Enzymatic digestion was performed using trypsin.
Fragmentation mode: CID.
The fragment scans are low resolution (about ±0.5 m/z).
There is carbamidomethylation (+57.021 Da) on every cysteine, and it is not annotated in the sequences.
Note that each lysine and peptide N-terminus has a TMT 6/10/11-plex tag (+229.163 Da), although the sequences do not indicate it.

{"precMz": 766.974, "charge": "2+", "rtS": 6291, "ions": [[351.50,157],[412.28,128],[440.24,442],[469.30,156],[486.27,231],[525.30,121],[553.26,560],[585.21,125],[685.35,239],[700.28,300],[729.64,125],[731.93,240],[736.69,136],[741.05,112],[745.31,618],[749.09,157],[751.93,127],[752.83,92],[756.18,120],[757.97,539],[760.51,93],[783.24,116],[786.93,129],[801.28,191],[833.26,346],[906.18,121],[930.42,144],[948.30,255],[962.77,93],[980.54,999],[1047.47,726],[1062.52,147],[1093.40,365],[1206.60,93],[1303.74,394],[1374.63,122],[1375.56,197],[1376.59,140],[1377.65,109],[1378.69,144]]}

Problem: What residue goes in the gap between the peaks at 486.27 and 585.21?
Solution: It works out to 98.94, which fits valine (V) (residue mass 99.07).

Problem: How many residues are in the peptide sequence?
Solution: 11 residues in total.

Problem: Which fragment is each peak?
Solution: 486.27 (y(4)+) | 585.21 (y(5)+ +V) | 833.26 (y(7)+ +TF) | 980.54 (y(8)+ +F) | 1093.40 (y(9)+ +I) | 1206.60 (y(10)+ +L) | 440.24 (b(2)+ +PL) | 553.26 (b(3)+ +I) | 700.28 (b(4)+ +F) | 801.28 (b(5)+ +T) | 948.30 (b(6)+ +F) | 1047.47 (b(7)+ +V) | 783.24 (b(5)-H2O+) | 930.42 (b(6)-H2O+) | 412.28 (a(2)+) | 525.30 (a(3)+) | 757.97 (parent-H2O++)

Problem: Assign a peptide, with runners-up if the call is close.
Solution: PLIFTFVPTLR (99%)

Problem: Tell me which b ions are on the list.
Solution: b2, b3, b4, b5, b6 and b7.

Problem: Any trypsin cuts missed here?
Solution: None were missed.

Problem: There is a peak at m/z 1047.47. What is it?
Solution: Peak m/z 1047.47 -> b(7)+: the first 7 residues (PLIFTFV), charge 1+.

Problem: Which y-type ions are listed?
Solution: y4, y5, y7, y8, y9 and y10.